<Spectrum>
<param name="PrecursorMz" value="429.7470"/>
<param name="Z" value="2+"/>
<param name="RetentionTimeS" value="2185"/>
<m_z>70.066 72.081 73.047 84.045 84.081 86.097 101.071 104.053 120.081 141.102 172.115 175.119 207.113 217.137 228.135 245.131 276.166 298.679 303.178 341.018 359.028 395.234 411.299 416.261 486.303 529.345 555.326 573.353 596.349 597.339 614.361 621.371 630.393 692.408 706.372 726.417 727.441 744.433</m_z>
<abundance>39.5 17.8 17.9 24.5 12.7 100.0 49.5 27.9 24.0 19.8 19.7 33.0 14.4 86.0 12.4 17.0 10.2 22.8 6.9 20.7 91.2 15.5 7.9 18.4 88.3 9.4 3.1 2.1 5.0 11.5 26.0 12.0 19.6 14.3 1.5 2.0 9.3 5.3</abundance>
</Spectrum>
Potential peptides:
* MLQPLTR - near certain, 99%
Modified residues: none
Chemical formula: C37H67N11O10S
Calculated mass: 857.4793 Da
Intensity explained: 60%
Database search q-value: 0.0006
Protein: Serine-protein kinase ATM (Atm, Q62388)
Position in protein: 2032-2038
Neutral mass: 857.479 Da
Interpreted peaks:
- 70.066: immonium P
- 84.045: immonium Q-17
- 86.097: immonium L/I
- 101.071: immonium Q
- 104.053: immonium M
- 175.119: y(1)
- 217.137: a(2)
- 245.131: b(2)
- 276.166: y(2)
- 298.679: y(5)-18^2+
- 486.303: y(4)
- 596.349: y(5)-18
- 597.339: y(5)-17
- 614.361: y(5)
- 727.441: y(6)
Likely interfering peptide: LNTLLQR (2+), giving b(2) 228.135, y(2) 303.178, y(3) 416.261, y(4) 529.345, y(5) 630.393, y(6) 744.433

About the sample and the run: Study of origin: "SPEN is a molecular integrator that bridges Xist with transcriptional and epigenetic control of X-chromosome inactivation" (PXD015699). The biological source of the sample is Mus musculus. The sample: material: nuclear extract; extract: GFP-trap immunoprecipitate. The digest was prepared with trypsin. Precursors were fragmented using HCD; instrument: Q Exactive HF-X.